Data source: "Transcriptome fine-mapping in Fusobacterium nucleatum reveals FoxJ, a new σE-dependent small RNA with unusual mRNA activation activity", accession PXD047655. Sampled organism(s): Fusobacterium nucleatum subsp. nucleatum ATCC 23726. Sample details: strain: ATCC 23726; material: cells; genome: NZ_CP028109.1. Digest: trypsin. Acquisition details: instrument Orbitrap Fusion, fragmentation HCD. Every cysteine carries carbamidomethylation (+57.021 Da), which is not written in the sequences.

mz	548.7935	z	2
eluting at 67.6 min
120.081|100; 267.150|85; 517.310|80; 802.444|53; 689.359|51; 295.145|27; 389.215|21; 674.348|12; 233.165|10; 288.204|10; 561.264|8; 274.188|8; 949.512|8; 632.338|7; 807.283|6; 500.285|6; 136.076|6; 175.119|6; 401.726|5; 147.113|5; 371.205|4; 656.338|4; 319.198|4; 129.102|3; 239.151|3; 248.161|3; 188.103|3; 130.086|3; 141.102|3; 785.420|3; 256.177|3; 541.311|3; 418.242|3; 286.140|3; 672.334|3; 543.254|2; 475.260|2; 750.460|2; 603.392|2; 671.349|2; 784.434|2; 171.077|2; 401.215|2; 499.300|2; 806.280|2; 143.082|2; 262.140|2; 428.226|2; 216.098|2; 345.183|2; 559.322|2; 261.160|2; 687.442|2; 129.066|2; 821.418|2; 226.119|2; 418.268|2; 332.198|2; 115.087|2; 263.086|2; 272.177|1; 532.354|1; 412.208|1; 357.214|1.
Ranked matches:
1. FFIGDVRDK (secure, 99%)
Mods: none | Formula: C51H77N13O14 | Theoretical neutral mass: 1095.5713 Da | Intensity explained: 78% | Bond coverage: 8 of 8 | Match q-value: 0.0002 | Protein: UDP-N-acetylglucosamine 4,6-dehydratase (pseB, D5RFG3) | Location: 64-72 | Organism: Fusobacterium nucleatum | Neutral mass: 1095.572 Da
Peak annotations: imm F at 120.081, y1-H2O at 129.102, y1-NH3 at 130.086, y1 at 147.113, int. FI-CO at 233.165, int. VR at 256.177, int. FI at 261.160, y2 at 262.140, a2 at 267.150, int. IGD at 286.140, b2 at 295.145, y6^2 at 345.183, int. DVR at 371.205, y3-NH3 at 401.215, y7^2 at 401.726, y3 at 418.242, int. GDVR at 428.226, y8^2 at 475.260, y4-H2O at 499.300, y4-NH3 at 500.285, y4 at 517.310, y5 at 632.338, y6-H2O at 671.349, y6-NH3 at 672.334, y6 at 689.359, y7-H2O at 784.434, y7-NH3 at 785.420, y7 at 802.444, y8 at 949.512